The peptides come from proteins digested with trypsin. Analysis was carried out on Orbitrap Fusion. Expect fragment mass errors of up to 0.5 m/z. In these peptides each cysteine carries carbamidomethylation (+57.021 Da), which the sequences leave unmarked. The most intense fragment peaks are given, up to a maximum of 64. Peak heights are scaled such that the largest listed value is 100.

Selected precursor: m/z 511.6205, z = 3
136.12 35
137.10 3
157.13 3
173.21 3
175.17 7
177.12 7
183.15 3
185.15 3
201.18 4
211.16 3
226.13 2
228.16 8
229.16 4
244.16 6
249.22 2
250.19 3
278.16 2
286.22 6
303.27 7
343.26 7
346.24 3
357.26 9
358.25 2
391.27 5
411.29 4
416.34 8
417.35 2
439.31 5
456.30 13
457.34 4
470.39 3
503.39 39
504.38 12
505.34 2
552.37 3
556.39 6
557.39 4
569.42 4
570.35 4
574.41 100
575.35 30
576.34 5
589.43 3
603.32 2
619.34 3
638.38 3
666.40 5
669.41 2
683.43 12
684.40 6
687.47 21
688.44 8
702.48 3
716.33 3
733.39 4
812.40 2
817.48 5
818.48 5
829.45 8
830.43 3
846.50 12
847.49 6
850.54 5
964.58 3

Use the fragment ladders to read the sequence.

The uncharged mass of the precursor at m/z 511.6205 (3+) is 1531.840 Da.

y ions: C-terminus first, starting mass water plus a proton (19.018):
y1 175.17: +156.15 = R
y2 303.27: +128.10 = K/Q
y3 416.34: +113.07 = L/I
y4 503.39: +87.05 = S
y5 574.41: +71.02 = A
y6 687.47: +113.06 = L/I
y7 850.54: +163.07 = Y
y8 964.58: +114.04 = N
Intact peptide (MH+) less the final y ion: 568.27 = a gap that this step does not resolve

b ladder, starting at 1.007 for a proton, read from the N-terminus:
b2 228.16: +227.15 = tentatively A + R, or K/Q + V, or L/I + N, order unknown
b3 357.26: +129.10 = E
b4 456.30: +99.04 = V
b5 569.42: +113.12 = L/I
b6 683.43: +114.01 = N
b7 846.50: +163.07 = Y

Partial sequence: <227.15>EVLNYLASL(K/Q)R. L stands for leucine or isoleucine, which have the same mass.

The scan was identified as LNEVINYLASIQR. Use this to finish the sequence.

- LN: calculated 227.127, observed 227.15
The whole peptide comes to 1531.836 Da, against 1531.840 measured.

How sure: 99%
Fragment annotation: Imm-Y (136.12) | y(1)-H2O (157.13) | y(1) (175.17) | b(2)-NH3 (211.16) | b(2) (228.16) | y(2)-NH3 (286.22) | y(2) (303.27) | b(3) (357.26) | b(3) 13C (358.25) | y(3) (416.34) | y(3) 13C (417.35) | b(4)-NH3 (439.31) | b(4) (456.30) | b(4) 13C (457.34) | y(4) (503.39) | y(4) 13C (504.38) | b(5)-NH3 (552.37) | y(5)-H2O (556.39) | b(5) (569.42) | y(5) (574.41) | y(5) 13C (575.35) | b(6) (683.43) | b(6) 13C (684.40) | y(6) (687.47) | y(6) 13C (688.44) | b(7) (846.50) | b(7) 13C (847.49) | y(7) (850.54) | y(8) (964.58)